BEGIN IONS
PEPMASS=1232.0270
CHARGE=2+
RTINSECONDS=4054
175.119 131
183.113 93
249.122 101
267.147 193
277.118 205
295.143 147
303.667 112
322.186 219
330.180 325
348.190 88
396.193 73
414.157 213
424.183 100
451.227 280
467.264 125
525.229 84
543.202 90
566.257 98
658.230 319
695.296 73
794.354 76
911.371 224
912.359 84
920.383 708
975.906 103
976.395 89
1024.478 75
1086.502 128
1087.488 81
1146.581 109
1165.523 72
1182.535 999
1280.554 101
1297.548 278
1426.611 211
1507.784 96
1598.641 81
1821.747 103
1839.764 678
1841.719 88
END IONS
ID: VTFFEPGSGDEN[Deamidated]GTSNKEDEFR (99%)
Modifications: deamidation on N12 | Formula: C105H151N27O42 | Error: -4.7 ppm | Share of listed intensity explained: 81% | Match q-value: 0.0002 | Protein match: Double-stranded RNA-binding protein Staufen homolog 1 (STAU1, O95793) | Position in protein: 383-404 | Organism: Homo sapiens | Order not fixed by the main ion series: V1-F3, F4-E5, P6-S8, G9-D10, G13-T14, S15-K17
Assignments:
y1 175.119
b2-H2O 183.113
int. TF 249.122
int. FF-CO 267.147
int. FE 277.118
int. FF 295.143
y2 322.186
b3-H2O 330.180
b3 348.190
int. TFF 396.193
int. FFE 424.183
y3 451.227
int. TFFE 525.229
int. PGSGDE 543.202
y4 566.257
y5 695.296
y17-H2O(2+) 911.371
y17(2+) 920.383
y18-H2O(2+) 975.906
y18-NH3(2+) 976.395
y8 1024.478
y10-NH3 1165.523
y10 1182.535
y11-NH3 1280.554
y11 1297.548
y12 1426.611
y14 1598.641
y17-H2O 1821.747
y17 1839.764

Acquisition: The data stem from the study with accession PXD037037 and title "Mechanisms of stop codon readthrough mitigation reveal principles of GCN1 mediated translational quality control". Organisms in this study: Caenorhabditis elegans and Homo sapiens. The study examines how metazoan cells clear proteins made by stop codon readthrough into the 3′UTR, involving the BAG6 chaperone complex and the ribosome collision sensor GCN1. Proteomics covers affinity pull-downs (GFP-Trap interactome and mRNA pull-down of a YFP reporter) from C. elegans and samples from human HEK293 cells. Protein digestion was performed with trypsin. Recorded with HCD fragmentation (instrument: Q Exactive HF).